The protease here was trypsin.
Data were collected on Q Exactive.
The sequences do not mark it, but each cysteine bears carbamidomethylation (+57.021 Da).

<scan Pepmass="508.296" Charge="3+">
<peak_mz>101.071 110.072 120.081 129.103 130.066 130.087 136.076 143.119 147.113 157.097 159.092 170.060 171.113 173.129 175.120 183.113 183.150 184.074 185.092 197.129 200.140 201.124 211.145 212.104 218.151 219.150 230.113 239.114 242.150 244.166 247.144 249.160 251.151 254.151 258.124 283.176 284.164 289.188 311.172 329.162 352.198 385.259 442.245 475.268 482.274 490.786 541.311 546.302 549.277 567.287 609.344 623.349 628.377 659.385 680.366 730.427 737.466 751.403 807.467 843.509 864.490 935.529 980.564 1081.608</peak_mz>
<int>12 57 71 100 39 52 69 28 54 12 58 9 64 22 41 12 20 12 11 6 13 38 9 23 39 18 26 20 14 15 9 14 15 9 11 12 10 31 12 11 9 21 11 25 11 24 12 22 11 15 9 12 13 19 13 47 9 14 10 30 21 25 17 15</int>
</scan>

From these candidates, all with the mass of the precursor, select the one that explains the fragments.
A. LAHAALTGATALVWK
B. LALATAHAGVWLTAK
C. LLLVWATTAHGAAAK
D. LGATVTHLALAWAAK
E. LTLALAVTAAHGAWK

Chosen: D (LGATVTHLALAWAAK).

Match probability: 99%
Explained peaks: H immonium (110.072), y1-H2O (129.103), y1-NH3 (130.087), a2 (143.119), y1 (147.113), W immonium (159.092), b2 (171.113), y2-H2O (200.140), y2-NH3 (201.124), internal GAT-H2O (212.104), y2 (218.151), internal GAT (230.113), internal TH (239.114), b3 (242.150), internal HL (251.151), internal AW (258.124), y3 (289.188), internal AWA (329.162), internal THL (352.198), internal ALAW (442.245), y4 (475.268), y9-NH3^2 (482.274), y9^2 (490.786), y10^2 (541.311), y5 (546.302), y6 (659.385), b7 (680.366), y7 (730.427), y8 (843.509), b9 (864.490), y9 (980.564), y10 (1081.608)